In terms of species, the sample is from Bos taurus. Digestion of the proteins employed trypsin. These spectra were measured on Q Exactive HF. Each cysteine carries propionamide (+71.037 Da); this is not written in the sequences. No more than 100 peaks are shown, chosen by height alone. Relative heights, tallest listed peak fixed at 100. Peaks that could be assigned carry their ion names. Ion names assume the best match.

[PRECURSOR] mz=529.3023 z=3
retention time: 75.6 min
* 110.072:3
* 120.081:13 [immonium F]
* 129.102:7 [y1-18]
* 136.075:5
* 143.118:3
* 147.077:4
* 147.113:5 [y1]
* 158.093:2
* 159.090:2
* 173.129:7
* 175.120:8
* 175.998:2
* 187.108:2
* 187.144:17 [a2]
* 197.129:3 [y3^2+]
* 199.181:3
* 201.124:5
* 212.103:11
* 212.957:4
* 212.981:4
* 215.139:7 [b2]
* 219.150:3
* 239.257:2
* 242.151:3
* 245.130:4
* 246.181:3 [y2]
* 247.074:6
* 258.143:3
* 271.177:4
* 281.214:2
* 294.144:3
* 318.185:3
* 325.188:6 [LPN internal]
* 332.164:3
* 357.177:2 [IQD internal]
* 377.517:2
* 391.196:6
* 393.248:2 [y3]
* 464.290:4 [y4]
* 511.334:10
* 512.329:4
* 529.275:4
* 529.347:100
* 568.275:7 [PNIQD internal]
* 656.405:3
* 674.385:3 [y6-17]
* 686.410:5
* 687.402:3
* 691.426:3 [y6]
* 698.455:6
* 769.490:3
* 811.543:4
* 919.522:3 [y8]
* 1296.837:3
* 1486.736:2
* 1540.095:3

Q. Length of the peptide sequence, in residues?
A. Residue count: 14.

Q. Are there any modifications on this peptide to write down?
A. No, none to report.

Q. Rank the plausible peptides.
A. {"TLPNIQDIQVAFVK": "99%"}

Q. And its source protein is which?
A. Myotubularin-related protein 10 (MTMR10, A0A3Q1M9U6), residues 341 to 354.

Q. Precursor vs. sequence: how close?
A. The theoretical m/z is 529.3031, which gives an error of -1.6 ppm.

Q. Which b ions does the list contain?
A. b2.

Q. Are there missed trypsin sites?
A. None present.